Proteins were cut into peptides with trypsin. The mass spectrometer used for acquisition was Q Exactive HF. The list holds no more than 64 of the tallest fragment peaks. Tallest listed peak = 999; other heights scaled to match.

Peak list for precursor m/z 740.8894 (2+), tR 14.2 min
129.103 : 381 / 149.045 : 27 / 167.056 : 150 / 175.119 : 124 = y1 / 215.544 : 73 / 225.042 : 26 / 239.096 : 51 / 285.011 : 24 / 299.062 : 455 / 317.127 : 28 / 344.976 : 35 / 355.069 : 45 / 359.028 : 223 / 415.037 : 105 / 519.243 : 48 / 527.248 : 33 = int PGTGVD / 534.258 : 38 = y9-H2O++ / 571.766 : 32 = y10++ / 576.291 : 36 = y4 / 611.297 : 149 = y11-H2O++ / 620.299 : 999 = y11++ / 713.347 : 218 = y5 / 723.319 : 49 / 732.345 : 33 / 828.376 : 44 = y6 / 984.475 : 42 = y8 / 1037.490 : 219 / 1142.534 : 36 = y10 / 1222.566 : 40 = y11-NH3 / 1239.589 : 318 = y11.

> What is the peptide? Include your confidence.
LKPGTGVDHC(cam)IQR (confident)

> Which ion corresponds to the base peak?
It is y11++ at m/z 620.299: the last 11 residues (PGTGVDHCIQR), charge 2+.